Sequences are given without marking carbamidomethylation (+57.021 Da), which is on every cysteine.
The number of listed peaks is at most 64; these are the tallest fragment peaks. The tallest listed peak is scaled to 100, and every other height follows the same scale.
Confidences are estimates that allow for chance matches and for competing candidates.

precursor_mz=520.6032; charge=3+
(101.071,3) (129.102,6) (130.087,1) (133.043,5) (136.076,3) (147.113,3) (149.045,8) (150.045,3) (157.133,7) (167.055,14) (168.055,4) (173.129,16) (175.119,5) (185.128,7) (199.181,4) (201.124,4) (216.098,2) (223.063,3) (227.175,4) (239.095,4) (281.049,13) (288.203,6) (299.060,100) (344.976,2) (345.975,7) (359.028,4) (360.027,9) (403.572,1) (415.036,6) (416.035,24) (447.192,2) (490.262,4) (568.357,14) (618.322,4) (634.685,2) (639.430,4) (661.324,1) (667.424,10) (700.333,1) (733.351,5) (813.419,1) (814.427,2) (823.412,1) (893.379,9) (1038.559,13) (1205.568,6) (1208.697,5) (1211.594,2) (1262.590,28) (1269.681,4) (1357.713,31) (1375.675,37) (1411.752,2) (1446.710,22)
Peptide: unidentified
Observed mass: 1558.788 Da

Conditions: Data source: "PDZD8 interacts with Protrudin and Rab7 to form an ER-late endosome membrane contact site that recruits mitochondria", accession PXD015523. Origin (species): Homo sapiens. The study identifies interaction partners of the ER protein PDZD8 and of Protrudin (ZFYVE27) to characterise an ER–late endosome membrane contact site. Endogenous proteins were immunoprecipitated from crosslinked HCT116 cells with anti-PDZD8 or anti-Protrudin antibodies, or without antibody as control, in three biological replicates each, and analysed by label-free mass spectrometry. For digestion, trypsin was used. Data were collected on Q Exactive Plus. Peaks come from MaxQuant's processed lists, in which most multiply charged fragments are given as 1+.